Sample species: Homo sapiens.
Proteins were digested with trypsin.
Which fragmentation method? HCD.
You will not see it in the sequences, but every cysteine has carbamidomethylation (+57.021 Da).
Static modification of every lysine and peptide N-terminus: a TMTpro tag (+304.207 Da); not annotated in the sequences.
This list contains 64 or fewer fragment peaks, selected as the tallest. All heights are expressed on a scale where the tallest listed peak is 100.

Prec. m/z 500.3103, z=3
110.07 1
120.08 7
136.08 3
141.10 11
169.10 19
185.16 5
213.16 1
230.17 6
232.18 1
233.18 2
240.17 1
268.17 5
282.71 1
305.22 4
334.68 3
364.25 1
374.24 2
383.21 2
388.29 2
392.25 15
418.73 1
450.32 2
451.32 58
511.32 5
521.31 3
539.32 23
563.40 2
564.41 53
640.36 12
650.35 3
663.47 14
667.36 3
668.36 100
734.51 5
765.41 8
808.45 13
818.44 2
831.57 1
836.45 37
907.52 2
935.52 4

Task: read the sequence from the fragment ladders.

The precursor has m/z 500.3103 and charge 3+, which gives a neutral mass of 1497.909 Da.

Stepping through the y ions from the C-terminus, beginning from water plus a proton (19.018):
y1 451.32: +432.30 = K(+304.21)
y2 564.41: +113.09 = L/I
y3 663.47: +99.06 = V
y4 734.51: +71.04 = A
y5 831.57: +97.06 = P
Step from the last y ion to MH+: 667.35 = a gap, not read here

Series: b; read from: N-terminus; start: a proton (1.007):
b1 392.25: +391.24 = S with the terminal +304.21
b2 539.32: +147.07 = F
b3 668.36: +129.04 = E
b4 765.41: +97.05 = P
b5 836.45: +71.04 = A
b6 935.52: +99.07 = V
Gap between the last b ion and the whole peptide (MH+, less water): 545.39 = a gap that fits K(+304.21) + L/I (order open)

The matching sequence is SFEPAVLK, which has a calculated mass of 1497.905 Da. Note that the steps do not separate L from I.

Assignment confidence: 0.99
Fragment assignments:
b3	668.36
y1	451.32
y2	564.41
b5	836.45
b2	539.32
int PA	169.10
b1	392.25
y3	663.47
a5	808.45
a3	640.36
int PA-CO	141.10
b4	765.41
immonium F	120.08
a2	511.32
int VL-CO	185.16
int PAV	268.17
y4	734.51
whole tag	305.22
b6	935.52
b2-H2O	521.31
b3-H2O	650.35
b5-H2O	818.44
a6	907.52
y2(2+)	282.71
int VL	213.16
y5	831.57
a1	364.25